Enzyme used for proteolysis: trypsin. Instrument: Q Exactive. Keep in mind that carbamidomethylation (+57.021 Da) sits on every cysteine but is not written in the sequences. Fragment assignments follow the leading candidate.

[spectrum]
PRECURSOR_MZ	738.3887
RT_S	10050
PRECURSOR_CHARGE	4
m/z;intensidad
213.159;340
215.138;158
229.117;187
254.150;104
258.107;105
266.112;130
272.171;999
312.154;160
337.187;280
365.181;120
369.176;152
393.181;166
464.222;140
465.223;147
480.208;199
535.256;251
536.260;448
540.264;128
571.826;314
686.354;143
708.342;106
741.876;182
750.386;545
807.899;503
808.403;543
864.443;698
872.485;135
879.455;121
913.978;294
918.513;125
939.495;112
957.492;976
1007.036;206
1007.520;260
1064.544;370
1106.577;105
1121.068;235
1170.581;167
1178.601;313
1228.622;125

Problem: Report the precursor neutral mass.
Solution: From (m/z − 1.00728) × 4 we get 2949.526 Da.

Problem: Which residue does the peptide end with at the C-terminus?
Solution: R = arginine.

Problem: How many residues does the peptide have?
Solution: Residues: 26.

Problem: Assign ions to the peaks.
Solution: y2 = 272.171, y7 = 872.485, y9++ = 571.826, y11++ = 686.354, y12++ = 750.386, y13++ = 807.899, y14++ = 864.443, y15++ = 913.978, y16++ = 957.492, y17++ = 1007.036, y18++ = 1064.544, y19++ = 1121.068, y20++ = 1178.601, b2 = 213.159, y12-NH3++ = 741.876, b11-H2O = 1106.577, internal-VE = 229.117, internal-GPV = 254.150, internal-PVD = 312.154, internal-GPVD = 369.176, internal-PVDLD = 540.264, y13++ isotope = 808.403

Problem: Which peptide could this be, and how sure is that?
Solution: LVEGPVDLDVSVIDQNDNRPVFKEPR [99%]

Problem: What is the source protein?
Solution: Cadherin-13 (cdh13, A0AB32TC04), residues 227 to 252.

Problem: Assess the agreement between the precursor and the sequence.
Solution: The m/z should be 738.3872 in theory, so the error is +2.1 ppm.

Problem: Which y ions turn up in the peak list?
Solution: y2, y7, y9, y11, y12, y13, y14, y15, y16, y17, y18, y19 and y20.

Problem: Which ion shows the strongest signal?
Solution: The identity of the m/z 272.171 peak is y2: the last 2 residues (PR), charge 1+.